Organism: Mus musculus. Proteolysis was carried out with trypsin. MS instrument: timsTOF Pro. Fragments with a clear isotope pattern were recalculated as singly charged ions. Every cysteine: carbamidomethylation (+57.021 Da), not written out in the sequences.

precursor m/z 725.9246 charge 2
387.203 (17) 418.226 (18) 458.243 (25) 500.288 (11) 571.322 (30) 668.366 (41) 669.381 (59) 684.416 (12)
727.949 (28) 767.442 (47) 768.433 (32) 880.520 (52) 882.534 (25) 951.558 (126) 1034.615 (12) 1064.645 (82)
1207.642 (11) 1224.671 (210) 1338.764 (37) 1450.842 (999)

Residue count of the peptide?
It has 13 residues.

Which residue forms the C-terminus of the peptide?
Residue: lysine (K).

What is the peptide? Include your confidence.
ILCLALVHLAAEK
Certainty: 0.99

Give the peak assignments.
387.203 [b3], 418.226 [y4], 458.243 [int LCLA], 500.288 [b4], 571.322 [b5], 668.366 [y6], 669.381 [y12++], 684.416 [b6], 767.442 [y7], 880.520 [y8], 951.558 [y9], 1064.645 [y10], 1207.642 [y11-NH3], 1224.671 [y11], 1450.842 [prec]

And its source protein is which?
Leucine-rich repeat serine/threonine-protein kinase 2 (Lrrk2, Q5S006), residues 2199 to 2211.

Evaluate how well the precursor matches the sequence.
The theoretical m/z is 725.9262, which gives an error of -2.1 ppm.

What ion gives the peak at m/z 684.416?
For m/z 684.416, the assignment is b6: the first 6 residues (ILCLAL), charge 1+.

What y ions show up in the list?
y4, y6, y7, y8, y9, y10, y11 and y12.